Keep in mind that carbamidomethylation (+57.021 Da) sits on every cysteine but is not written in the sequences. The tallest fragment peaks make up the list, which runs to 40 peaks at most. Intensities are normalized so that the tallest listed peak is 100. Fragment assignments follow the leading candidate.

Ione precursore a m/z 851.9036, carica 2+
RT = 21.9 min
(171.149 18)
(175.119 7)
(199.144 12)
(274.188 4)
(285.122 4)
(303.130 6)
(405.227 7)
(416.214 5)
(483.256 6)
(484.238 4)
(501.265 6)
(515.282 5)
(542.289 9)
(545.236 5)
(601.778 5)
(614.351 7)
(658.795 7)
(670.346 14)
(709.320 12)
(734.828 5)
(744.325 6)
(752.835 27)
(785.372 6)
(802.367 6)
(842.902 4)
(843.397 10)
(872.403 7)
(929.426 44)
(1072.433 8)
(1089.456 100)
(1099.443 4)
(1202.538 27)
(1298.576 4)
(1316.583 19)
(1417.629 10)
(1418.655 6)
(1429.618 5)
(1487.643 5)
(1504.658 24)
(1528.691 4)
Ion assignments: 171.15 is a(2), 175.12 is y(1), 199.14 is b(2), 274.19 is y(2), 285.12 is internal-STN-H2O, 303.13 is internal-STN, 405.23 is y(3), 416.21 is internal-STNI, 483.26 is b(5)-H2O, 484.24 is b(5)-NH3, 501.27 is b(5), 542.29 is y(4), 545.24 is y(9)^2, 601.78 is y(10)^2, 614.35 is b(6), 658.80 is y(11)^2, 670.35 is y(5), 709.32 is y(12)^2, 744.33 is y(13)-NH3^2, 752.84 is y(13)^2, 785.37 is y(6), 802.37 is y(14)^2, 842.90 is precursor-H2O^2, 843.40 is precursor-NH3^2, 872.40 is y(7), 929.43 is y(8), 1072.43 is y(9)-NH3, 1089.46 is y(9), 1202.54 is y(10), 1298.58 is b(12), 1316.58 is y(11), 1417.63 is y(12), 1429.62 is b(13), 1487.64 is y(13)-NH3, 1504.66 is y(13), 1528.69 is b(14)
Best candidate: VVSTNICGSDQHMVR
Estimated confidence: very high
Also possible: nothing close
Calculated mass: 1701.7927 Da; Share of listed intensity explained: 96%; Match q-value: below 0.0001; From protein: Glutathione-independent formaldehyde dehydrogenase (fdhA, A0A0D8FW21); Species: Ferrimicrobium acidiphilum; Precursor neutral mass: 1701.793 Da; Residues whose order the peaks leave open: none

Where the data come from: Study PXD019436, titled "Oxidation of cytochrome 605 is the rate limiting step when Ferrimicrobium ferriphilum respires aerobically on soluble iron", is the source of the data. Sampled organism(s): Ferrimicrobium acidiphilum DSM 19497. Sample conditions: strain: DSM 19497; material: cells. Protein digestion was performed with trypsin. Recorded with HCD fragmentation (instrument: Orbitrap Fusion).